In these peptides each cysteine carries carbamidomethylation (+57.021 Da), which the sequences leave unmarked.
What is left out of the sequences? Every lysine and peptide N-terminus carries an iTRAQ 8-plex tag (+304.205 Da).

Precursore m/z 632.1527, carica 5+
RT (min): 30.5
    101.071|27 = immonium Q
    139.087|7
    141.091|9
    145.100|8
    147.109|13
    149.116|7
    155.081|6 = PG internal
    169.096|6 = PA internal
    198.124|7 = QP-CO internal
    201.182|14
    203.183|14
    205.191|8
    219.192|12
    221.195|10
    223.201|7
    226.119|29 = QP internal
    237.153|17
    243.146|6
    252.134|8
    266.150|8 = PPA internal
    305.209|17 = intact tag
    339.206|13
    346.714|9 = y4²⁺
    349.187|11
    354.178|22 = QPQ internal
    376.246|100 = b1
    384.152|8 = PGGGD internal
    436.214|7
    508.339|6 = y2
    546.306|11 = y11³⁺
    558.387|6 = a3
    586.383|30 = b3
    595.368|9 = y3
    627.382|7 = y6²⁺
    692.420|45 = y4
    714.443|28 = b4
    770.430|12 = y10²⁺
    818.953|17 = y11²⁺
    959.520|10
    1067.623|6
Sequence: APLQPQQPPATSPGGGDEKPSGK
Est. probability: 0.90
PTMs: only the fixed ones
Chemical formula: C117[13C]21H226N37[15N]3O43
Error: -2.3 ppm
Share of listed intensity explained: 69%
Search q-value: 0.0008
Protein: 26S proteasome non-ATPase regulatory subunit 2 (PSMD2, A0A8C2PKU2)
Location: 126-148

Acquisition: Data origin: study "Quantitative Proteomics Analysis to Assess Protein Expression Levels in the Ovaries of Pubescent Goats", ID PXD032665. Sample organism: Capra hircus. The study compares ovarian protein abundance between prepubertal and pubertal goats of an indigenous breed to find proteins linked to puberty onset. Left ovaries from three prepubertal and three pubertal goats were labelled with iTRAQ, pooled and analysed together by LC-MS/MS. Conditions of this sample: strain: Anhui white goat; material: ovary; itraq mix: prepubertal and pubertal ovaries. Digestion protease: trypsin. MS used: Q Exactive HF.